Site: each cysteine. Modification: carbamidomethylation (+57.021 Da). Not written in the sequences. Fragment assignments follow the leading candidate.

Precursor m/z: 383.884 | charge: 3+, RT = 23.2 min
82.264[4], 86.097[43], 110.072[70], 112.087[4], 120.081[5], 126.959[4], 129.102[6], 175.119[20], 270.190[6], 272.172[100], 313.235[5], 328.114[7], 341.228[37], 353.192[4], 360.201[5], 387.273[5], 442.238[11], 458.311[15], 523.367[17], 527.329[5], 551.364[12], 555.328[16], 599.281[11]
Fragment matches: {"175.119": "y1 +R", "272.172": "y2 +P", "599.281": "y5 +PDD", "270.190": "b2 +LR", "341.228": "b3 +A", "551.364": "b5 +PL", "313.235": "a3", "523.367": "a5", "328.114": "internal PDD", "86.097": "immonium L/I", "112.087": "immonium R-NH3"}
Ranking:
- LRAPLPDDPR (prob. 99%)
PTMs: none; Elemental formula: C50H84N16O15; Explained intensity: 63%; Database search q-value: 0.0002; Precursor neutral mass: 1148.630 Da; Residues the ladder does not order: L1-R2, P4-L5, P6-D8
Likely co-fragmented peptide: RLDGIHALVR, 3+, precursor 383.90. Ions: y3 387.273, b4 442.238, y4 458.311, b5 555.328

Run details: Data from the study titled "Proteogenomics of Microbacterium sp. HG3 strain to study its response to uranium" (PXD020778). The sample was obtained from Microbacterium sp. Conditions of this sample: strain: HG3. Digestion: trypsin. Instrument used: Q Exactive HF.